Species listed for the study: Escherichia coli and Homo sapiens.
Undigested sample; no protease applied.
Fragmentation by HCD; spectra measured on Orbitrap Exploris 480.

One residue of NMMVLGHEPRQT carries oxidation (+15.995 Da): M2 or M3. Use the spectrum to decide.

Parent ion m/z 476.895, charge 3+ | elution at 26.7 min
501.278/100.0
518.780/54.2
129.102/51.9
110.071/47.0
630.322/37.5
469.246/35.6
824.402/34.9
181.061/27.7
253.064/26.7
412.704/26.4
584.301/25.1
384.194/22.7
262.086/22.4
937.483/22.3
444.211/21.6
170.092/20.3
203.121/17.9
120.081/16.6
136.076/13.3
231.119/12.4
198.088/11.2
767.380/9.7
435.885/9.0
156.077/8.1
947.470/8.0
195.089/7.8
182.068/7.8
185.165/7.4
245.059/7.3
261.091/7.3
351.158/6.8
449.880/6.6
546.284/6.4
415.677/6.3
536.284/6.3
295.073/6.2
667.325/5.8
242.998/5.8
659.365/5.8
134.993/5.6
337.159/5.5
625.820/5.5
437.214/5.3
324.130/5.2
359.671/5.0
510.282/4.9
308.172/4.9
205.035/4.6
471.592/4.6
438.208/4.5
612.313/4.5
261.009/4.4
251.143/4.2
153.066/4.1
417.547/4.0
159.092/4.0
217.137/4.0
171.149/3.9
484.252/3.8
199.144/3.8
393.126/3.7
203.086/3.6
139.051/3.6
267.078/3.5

The location is M2: NM[+15.9949]MVLGHEPRQT. b2 at 262.086 and y10^2+ at 584.301: consistent with M2, not with M3.

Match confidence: 99%
Peak labels: 501.28 (y4), 251.14 (y4^2+), 630.32 (y5), 767.38 (y6), 384.19 (y6^2+), 824.40 (y7), 412.70 (y7^2+), 937.48 (y8), 469.25 (y8^2+), 518.78 (y9^2+), 584.30 (y10^2+), 262.09 (b2), 393.13 (b3), 484.25 (y4-NH3), 612.31 (y5-H2O), 198.09 (b2-CH4SO), 245.06 (b2-NH3), 195.09 (GH internal), 308.17 (LGH internal), 324.13 (GHE internal), 437.21 (LGHE internal), 110.07 (Imm-H)